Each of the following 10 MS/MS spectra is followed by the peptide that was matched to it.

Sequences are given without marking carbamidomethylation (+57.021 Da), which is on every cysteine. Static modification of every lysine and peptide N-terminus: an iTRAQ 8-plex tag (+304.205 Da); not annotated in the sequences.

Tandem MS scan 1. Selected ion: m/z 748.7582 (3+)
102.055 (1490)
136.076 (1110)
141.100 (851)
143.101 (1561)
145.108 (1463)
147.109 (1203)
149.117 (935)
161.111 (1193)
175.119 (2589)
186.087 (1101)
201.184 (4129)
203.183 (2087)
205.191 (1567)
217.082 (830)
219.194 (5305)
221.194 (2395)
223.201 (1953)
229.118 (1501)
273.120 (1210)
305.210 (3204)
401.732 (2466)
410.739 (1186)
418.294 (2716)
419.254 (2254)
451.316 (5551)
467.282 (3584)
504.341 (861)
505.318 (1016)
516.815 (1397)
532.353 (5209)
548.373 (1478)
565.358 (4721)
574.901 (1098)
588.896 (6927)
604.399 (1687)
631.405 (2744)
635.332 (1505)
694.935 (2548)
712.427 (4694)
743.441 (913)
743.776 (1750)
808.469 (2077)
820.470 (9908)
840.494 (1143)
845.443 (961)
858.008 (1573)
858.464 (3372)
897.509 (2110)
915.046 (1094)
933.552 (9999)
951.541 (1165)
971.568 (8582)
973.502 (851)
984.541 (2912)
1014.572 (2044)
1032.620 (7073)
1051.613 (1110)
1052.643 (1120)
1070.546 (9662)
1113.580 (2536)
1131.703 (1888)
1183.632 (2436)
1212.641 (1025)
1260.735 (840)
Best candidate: LSVSELVVESGQFNK (confidence 99%)
Mods: only the fixed ones
Formula: C86[13C]14H166N24[15N]2O31
Monoisotopic mass: 2243.2623 Da
Bond coverage: 12 of 14
Neutral mass: 2243.253 Da
Annotated peaks:
E immonium 102.055
internal SGQ 273.120
intact tag 305.210
b1 418.294
y1 451.316
y2 565.358
b3 604.399
y3 712.427
b5 820.470
y4 840.494
y5 897.509
b6 933.552
y6 984.541
b7 1032.620
y7 1113.580
b8 1131.703
y8 1212.641
b9 1260.735

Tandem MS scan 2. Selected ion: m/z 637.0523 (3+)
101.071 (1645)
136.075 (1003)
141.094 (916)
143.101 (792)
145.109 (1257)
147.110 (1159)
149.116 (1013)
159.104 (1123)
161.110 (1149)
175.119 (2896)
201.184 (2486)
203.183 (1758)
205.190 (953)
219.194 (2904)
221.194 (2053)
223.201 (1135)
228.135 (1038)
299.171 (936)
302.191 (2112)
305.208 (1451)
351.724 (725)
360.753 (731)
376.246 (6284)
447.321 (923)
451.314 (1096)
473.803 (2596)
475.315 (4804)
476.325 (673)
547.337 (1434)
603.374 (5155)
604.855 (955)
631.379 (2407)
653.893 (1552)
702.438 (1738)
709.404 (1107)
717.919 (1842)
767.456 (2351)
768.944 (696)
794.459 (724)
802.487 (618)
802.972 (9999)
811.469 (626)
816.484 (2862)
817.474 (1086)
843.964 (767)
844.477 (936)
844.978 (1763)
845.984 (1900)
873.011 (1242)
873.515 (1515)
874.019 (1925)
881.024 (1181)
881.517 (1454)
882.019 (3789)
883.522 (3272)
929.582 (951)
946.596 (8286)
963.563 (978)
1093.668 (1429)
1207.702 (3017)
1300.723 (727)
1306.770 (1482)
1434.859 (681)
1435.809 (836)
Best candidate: AVQVNFPEKLR (confidence 99%)
Mods: only the fixed ones
Formula: C73[13C]14H145N23[15N]2O22
Monoisotopic mass: 1908.1406 Da
Bond coverage: 9 of 10
Neutral mass: 1908.135 Da
Annotated peaks:
Q immonium 101.071
y1 175.119
internal VQ 228.135
y3^2+ 360.753
b1 376.246
a2 447.321
y5^2+ 473.803
b2 475.315
y6^2+ 547.337
b3 603.374
p-NH3^3+ 631.379
y8^2+ 653.893
b4 702.438
y9-NH3^2+ 709.404
y9^2+ 717.919
y10^2+ 767.456
b9-H2O^2+ 802.487
b9-NH3^2+ 802.972
b9^2+ 811.469
b5 816.484
y5-NH3 929.582
y5 946.596
b6 963.563
y6 1093.668
y7 1207.702
y8 1306.770
y9 1434.859

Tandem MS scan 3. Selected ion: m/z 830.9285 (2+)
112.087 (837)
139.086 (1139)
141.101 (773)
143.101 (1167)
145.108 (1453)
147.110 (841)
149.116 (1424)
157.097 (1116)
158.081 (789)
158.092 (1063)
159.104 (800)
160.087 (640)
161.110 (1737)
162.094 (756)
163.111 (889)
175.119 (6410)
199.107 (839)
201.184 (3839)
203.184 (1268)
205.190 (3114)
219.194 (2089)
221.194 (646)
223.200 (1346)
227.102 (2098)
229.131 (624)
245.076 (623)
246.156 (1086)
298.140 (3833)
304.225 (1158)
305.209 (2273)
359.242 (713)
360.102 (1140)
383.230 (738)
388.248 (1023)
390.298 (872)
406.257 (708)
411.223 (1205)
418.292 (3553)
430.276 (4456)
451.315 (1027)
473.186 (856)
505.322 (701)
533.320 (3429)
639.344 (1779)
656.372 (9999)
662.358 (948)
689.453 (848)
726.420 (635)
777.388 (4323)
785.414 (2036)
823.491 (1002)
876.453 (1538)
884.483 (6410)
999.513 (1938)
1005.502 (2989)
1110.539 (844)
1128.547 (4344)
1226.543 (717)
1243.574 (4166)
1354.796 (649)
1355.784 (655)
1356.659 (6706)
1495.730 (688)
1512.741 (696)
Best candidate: LDEDVEPEAIAR (confidence 90%)
Mods: only the fixed ones
Formula: C64[13C]7H117N18[15N]O26
Monoisotopic mass: 1659.8622 Da
Bond coverage: 10 of 11
Neutral mass: 1659.842 Da
Annotated peaks:
R-NH3 immonium 112.087
y1-NH3 158.092
y1 175.119
internal EP-CO 199.107
internal EP 227.102
y2-NH3 229.131
internal DE 245.076
y2 246.156
internal PEA 298.140
y3 359.242
internal DED 360.102
a1 390.298
internal PEAI 411.223
b1 418.292
y4 430.276
internal EDVE 473.186
a2 505.322
b2 533.320
y6-NH3 639.344
y6 656.372
b3 662.358
b4 777.388
y7 785.414
b5 876.453
y8 884.483
y9 999.513
b6 1005.502
y10-H2O 1110.539
y10 1128.547
y11-NH3 1226.543
y11 1243.574

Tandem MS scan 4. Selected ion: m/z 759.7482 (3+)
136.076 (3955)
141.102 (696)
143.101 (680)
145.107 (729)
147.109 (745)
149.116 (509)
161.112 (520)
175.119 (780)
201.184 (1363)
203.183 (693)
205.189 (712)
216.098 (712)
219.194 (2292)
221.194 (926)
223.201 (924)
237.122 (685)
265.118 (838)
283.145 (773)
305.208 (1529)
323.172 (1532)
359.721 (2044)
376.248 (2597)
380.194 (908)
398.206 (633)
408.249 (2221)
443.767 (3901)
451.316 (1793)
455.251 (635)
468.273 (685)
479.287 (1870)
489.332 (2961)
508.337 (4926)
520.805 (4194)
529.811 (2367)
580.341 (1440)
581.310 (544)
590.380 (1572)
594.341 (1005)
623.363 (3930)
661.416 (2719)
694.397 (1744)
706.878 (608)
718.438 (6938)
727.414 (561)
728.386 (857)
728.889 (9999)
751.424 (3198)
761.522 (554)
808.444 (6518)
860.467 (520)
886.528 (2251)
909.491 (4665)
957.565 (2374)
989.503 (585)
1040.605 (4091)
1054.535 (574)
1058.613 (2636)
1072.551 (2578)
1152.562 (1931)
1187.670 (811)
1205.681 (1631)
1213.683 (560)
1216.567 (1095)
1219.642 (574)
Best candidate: AITAGPAATFYTGGADGK (confidence 99%)
Mods: only the fixed ones
Formula: C88[13C]14H161N25[15N]2O31
Monoisotopic mass: 2276.2262 Da
Bond coverage: 16 of 17
Neutral mass: 2276.223 Da
Annotated peaks:
Y immonium 136.076
internal TGG 216.098
internal YT-CO 237.122
internal YT 265.118
b1 376.248
y1 451.316
y7^2+ 455.251
b2 489.332
y2 508.337
b3 590.380
y3 623.363
b4 661.416
y4 694.397
b5 718.438
y5 751.424
y6 808.444
b7 886.528
y7 909.491
b8 957.565
b9-H2O 1040.605
y8-H2O 1054.535
b9 1058.613
y8 1072.551
b10-H2O 1187.670
b10 1205.681

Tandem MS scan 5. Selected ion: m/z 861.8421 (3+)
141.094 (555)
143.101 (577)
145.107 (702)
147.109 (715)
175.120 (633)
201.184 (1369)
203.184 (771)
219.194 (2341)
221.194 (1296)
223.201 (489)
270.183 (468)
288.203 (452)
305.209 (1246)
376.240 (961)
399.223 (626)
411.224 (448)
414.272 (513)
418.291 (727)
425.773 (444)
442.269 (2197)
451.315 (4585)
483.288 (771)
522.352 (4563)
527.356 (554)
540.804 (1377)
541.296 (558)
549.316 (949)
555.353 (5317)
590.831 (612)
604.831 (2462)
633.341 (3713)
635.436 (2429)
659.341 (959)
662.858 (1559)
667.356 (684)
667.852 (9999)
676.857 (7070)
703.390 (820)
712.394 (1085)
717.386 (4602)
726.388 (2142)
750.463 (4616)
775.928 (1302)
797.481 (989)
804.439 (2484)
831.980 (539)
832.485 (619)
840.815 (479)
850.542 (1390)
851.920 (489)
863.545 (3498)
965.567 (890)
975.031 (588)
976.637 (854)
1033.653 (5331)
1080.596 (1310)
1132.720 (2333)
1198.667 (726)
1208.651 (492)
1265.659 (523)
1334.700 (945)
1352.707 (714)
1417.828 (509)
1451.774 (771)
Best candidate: HLPVVDDQGSVVGLLDIAK (confidence 99%)
Mods: only the fixed ones
Formula: C102[13C]14H195N29[15N]2O34
Monoisotopic mass: 2582.4893 Da
Bond coverage: 17 of 18
Neutral mass: 2582.504 Da
Annotated peaks:
intact tag 305.209
b4^2+ 376.240
internal GLLD 399.223
internal PVVD 411.224
a1 414.272
b5^2+ 425.773
b1 442.269
y1 451.315
b6^2+ 483.288
y2 522.352
a2 527.356
b7^2+ 540.804
b2 555.353
b8^2+ 604.831
b9^2+ 633.341
y3 635.436
b10-H2O^2+ 667.852
b10^2+ 676.857
b11-H2O^2+ 717.386
b11^2+ 726.388
y4 750.463
b12^2+ 775.928
b13^2+ 804.439
b5 850.542
y5 863.545
b6 965.567
b16^2+ 975.031
y6 976.637
y7 1033.653
b7 1080.596
y8 1132.720
b8 1208.651
b10-H2O 1334.700
b10 1352.707
b11 1451.774

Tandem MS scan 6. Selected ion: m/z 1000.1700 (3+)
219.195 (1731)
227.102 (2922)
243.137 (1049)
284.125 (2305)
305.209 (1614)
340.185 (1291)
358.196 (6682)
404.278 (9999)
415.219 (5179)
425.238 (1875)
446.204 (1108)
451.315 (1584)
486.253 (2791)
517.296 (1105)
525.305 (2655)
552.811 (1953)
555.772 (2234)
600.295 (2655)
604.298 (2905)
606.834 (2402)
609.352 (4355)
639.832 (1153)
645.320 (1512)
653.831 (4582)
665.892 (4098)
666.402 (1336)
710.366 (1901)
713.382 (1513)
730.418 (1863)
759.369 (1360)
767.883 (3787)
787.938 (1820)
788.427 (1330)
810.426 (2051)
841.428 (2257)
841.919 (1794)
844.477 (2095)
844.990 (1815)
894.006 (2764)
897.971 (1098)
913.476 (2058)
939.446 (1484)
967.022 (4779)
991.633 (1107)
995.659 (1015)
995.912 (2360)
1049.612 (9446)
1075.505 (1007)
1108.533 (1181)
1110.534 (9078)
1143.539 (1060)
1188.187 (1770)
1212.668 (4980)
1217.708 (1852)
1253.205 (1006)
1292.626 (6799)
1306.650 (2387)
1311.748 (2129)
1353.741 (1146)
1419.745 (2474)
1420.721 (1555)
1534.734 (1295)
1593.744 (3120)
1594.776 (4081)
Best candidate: ETFGAEGNPVIDFLESM[Oxidation]GALNAGPEL (confidence 90%)
Mods: oxidation on M17
Formula: C125[13C]7H204N31[15N]O45S
Monoisotopic mass: 2997.4584 Da
Bond coverage: 11 of 25
Neutral mass: 2997.488 Da
Annotated peaks:
y2-H2O 243.137
internal GPE 284.125
intact tag 305.209
y3-H2O 340.185
y3 358.196
y4 415.219
internal PVID 425.238
y5 486.253
b2-H2O 517.296
y6 600.295
y7 713.382
b5 810.426
y9 841.428
y11 1075.505
b8 1110.534
b10 1306.650
b11 1419.745

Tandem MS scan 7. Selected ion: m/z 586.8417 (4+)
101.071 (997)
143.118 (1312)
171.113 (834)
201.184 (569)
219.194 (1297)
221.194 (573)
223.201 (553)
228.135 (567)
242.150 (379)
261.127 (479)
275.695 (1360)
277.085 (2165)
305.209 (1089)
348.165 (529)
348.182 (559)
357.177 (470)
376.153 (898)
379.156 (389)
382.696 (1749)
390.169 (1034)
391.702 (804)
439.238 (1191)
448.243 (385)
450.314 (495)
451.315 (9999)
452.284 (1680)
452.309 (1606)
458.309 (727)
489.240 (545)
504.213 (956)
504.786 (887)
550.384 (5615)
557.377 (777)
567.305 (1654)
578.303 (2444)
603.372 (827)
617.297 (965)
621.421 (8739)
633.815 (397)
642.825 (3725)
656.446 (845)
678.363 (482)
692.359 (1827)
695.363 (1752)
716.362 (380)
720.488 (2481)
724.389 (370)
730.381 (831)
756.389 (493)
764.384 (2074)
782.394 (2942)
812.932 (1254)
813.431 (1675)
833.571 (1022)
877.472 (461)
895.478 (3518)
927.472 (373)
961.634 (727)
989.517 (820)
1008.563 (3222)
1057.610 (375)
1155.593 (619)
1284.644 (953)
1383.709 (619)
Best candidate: FDQSLIM[Oxidation]EVQLVAVK (confidence 99%)
Mods: oxidation on M7
Formula: C92[13C]14H178N24[15N]2O30S
Monoisotopic mass: 2343.3333 Da
Bond coverage: 13 of 14
Neutral mass: 2343.338 Da
Annotated peaks:
Q immonium 101.071
internal VA-CO 143.118
internal VA 171.113
internal VQ 228.135
internal QL 242.150
internal IM[Oxidation] 261.127
y2^2+ 275.695
internal M[Oxidation]E 277.085
intact tag 305.209
internal EVQ 357.177
internal M[Oxidation]EV 376.153
internal IM[Oxidation]E 390.169
y1 451.315
internal M[Oxidation]EVQ 504.213
y2 550.384
b2 567.305
y3 621.421
b3 695.363
y4 720.488
b4-H2O 764.384
b4 782.394
y5 833.571
b5-H2O 877.472
b5 895.478
y6 961.634
b6 1008.563
b7 1155.593
b8 1284.644
b9 1383.709

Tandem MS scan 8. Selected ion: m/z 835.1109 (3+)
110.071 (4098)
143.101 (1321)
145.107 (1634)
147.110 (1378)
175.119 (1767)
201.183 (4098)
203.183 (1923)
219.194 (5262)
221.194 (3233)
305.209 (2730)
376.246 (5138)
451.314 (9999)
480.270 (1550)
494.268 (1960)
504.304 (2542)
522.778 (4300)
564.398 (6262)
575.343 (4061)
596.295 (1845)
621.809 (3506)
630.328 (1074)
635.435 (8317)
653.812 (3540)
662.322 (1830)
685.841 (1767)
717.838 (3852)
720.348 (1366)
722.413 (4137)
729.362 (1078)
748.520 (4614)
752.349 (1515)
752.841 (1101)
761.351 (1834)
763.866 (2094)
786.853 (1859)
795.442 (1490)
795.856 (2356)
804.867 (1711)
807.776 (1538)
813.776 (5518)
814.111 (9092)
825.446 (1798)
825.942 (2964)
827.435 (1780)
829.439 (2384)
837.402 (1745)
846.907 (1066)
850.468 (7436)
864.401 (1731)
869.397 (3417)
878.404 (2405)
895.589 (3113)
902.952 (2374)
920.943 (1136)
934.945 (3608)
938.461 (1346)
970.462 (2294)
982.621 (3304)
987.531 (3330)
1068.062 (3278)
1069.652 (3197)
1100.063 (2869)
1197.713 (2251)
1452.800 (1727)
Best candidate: AQAFQHGM[Oxidation]DQSSFLALK (confidence 99%)
Mods: oxidation on M8
Formula: C97[13C]14H175N29[15N]2O32S
Monoisotopic mass: 2502.3151 Da
Bond coverage: 16 of 16
Neutral mass: 2502.311 Da
Annotated peaks:
H immonium 110.071
intact tag 305.209
b1 376.246
y1 451.314
b6^2+ 494.268
b2 504.304
b7^2+ 522.778
y2 564.398
b3 575.343
b8^2+ 596.295
y3 635.435
b9^2+ 653.812
b10^2+ 717.838
b4 722.413
y4 748.520
b11-H2O^2+ 752.349
b11-NH3^2+ 752.841
b11^2+ 761.351
b12-H2O^2+ 795.856
b12^2+ 804.867
p-CH4SO^3+ 813.776
p-CH4SO^3+ isotope 814.111
y12^2+ 827.435
p-NH3^3+ 829.439
b5 850.468
b13-H2O^2+ 869.397
b13^2+ 878.404
y5 895.589
b14^2+ 934.945
b15^2+ 970.462
y6 982.621
b6 987.531
y7 1069.652
y8 1197.713
y11-CH4SO 1452.800

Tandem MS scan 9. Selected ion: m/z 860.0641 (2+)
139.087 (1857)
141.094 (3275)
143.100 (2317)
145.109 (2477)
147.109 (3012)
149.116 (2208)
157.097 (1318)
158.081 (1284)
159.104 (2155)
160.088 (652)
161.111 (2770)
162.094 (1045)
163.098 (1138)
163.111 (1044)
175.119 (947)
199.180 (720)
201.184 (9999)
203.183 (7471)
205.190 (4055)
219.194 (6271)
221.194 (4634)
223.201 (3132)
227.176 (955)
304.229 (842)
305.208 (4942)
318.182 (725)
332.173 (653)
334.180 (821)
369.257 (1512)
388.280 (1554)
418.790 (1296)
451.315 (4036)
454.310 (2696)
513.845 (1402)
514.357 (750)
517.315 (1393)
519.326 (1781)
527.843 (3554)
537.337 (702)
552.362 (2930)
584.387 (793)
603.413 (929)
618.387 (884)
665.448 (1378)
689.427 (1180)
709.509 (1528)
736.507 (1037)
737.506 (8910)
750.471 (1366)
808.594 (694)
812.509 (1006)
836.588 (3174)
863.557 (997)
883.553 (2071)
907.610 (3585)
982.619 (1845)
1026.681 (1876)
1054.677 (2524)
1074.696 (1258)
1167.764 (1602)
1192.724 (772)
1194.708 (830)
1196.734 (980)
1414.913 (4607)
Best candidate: KVAFITK (confidence 99%)
Mods: only the fixed ones
Formula: C60[13C]21H139N18[15N]3O18
Monoisotopic mass: 1718.1223 Da
Bond coverage: 6 of 6
Neutral mass: 1718.114 Da
Annotated peaks:
intact tag 305.208
y1 451.315
b4-NH3^2+ 519.326
b4^2+ 527.843
y2 552.362
b5^2+ 584.387
y3 665.448
a1 709.509
b1 737.506
a2 808.594
y4 812.509
b2 836.588
y5 883.553
b3 907.610
y6 982.619
a4 1026.681
b4 1054.677
b5 1167.764

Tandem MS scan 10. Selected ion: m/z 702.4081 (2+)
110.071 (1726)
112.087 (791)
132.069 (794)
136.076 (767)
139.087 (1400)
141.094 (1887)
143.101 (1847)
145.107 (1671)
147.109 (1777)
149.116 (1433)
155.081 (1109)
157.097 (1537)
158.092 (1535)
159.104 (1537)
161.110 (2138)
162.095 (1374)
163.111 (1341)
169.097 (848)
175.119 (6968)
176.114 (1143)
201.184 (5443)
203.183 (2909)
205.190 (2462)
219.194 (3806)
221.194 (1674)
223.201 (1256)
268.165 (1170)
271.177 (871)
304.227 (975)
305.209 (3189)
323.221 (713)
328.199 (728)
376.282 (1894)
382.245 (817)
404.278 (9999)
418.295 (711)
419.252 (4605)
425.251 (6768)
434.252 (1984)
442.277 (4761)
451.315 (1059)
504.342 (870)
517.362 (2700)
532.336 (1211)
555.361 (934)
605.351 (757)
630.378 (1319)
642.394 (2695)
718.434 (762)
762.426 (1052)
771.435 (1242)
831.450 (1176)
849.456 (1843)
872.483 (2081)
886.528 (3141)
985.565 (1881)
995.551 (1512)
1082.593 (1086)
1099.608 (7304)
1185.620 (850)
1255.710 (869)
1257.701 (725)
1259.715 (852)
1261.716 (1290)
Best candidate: NLTESIPGLR (confidence 99%)
Mods: only the fixed ones
Formula: C54[13C]7H106N17[15N]O19
Monoisotopic mass: 1402.8087 Da
Bond coverage: 7 of 9
Neutral mass: 1402.802 Da
Annotated peaks:
R-NH3 immonium 112.087
y1-NH3 158.092
y1 175.119
internal IPG 268.165
y2-NH3 271.177
y3-NH3 328.199
b1 419.252
y4-NH3 425.251
y4 442.277
a2 504.342
b2 532.336
y5 555.361
y6 642.394
b4 762.426
y7 771.435
b5-H2O 831.450
b5 849.456
y8 872.483
y9 985.565

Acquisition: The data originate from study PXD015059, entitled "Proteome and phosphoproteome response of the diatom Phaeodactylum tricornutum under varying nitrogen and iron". Sample: Phaeodactylum tricornutum. The proteins had been digested by trypsin. The mass spectrometer was LTQ Orbitrap Velos.